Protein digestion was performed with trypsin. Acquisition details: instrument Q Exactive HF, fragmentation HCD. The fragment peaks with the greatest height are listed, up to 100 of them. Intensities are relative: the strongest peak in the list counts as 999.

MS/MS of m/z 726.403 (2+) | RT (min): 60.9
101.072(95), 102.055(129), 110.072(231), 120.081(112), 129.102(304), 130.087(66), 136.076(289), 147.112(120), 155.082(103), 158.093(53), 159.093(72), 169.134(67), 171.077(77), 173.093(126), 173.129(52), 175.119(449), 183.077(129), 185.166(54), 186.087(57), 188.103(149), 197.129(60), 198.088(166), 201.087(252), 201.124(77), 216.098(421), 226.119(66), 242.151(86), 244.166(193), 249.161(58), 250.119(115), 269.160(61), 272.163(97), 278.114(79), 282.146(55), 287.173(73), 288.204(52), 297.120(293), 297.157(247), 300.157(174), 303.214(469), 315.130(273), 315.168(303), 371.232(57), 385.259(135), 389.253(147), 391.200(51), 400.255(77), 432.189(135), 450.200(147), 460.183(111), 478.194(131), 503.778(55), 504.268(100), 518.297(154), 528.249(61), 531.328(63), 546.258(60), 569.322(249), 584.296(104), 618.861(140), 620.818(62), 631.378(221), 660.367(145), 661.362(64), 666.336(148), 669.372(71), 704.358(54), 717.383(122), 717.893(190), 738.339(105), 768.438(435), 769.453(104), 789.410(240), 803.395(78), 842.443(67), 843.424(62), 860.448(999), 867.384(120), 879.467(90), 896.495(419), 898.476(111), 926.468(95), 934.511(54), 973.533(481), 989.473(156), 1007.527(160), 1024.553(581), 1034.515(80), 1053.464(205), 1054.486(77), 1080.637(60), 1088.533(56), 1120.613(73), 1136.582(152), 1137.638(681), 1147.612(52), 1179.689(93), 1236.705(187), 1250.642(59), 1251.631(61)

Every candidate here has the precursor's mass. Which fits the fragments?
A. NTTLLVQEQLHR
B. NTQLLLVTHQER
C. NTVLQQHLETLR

C; NTVLQQHLETLR. b and y ions that find a matching peak: 5 for A, 5 for B and 15 for C.

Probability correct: 0.99
Peak assignments: Q immonium = 101.072; E immonium = 102.055; H immonium = 110.072; y1-NH3 = 158.093; int TV-CO = 173.129; y1 = 175.119; a2 = 188.103; b2-H2O = 198.088; int TV = 201.124; b2 = 216.098; int LQ = 242.151; a3 = 287.173; y2 = 288.204; b3-H2O = 297.157; b3 = 315.168; y3 = 389.253; y8-H2O²⁺ = 503.778; y8-NH3²⁺ = 504.268; y4 = 518.297; y9²⁺ = 569.322; y10²⁺ = 618.861; y5 = 631.378; prec-NH3²⁺ = 717.893; y6 = 768.438; y7-NH3 = 879.467; y7 = 896.495; b8 = 934.511; y8-NH3 = 1007.527; y8 = 1024.553; y9-NH3 = 1120.613; y9 = 1137.638; y10 = 1236.705